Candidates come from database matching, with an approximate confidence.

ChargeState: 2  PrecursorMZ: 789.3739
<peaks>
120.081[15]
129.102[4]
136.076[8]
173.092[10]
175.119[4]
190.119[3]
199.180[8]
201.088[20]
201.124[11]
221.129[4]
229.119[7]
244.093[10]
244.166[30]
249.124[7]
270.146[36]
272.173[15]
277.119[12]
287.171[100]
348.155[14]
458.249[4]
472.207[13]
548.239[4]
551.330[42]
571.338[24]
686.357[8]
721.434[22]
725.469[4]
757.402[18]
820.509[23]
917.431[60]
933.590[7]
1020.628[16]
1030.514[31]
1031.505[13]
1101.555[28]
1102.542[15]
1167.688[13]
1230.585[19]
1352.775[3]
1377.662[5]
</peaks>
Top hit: AEFEALC[Carbamidomethyl]ADLWPR [99%]
Modified residues: carbamidomethylation on C7 | Theoretical neutral mass: 1576.7344 Da | Bonds covered: 11 of 12 | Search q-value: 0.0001
Peaks accounted for: 917.431 is y7+, 1030.514 is y8+, 1101.555 is y9+, 571.338 is y4+, 201.088 is b2+, 1230.585 is y10+, 757.402 is y6+, 272.173 is y2+, 120.081 is F immonium, 348.155 is b3+, 277.119 is internal EF, 201.124 is internal DL-CO, 173.092 is a2+, 686.357 is y5+, 229.119 is internal DL, 249.124 is internal EF-CO, 1377.662 is y11+, 175.119 is y1+, 458.249 is y3+, 548.239 is b5+

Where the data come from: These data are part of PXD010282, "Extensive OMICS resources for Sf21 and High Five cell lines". The study covers Spodoptera frugiperda and Trichoplusia ni. Protease for the digest: trypsin. Fragments with a clear isotope pattern were recalculated as singly charged ions.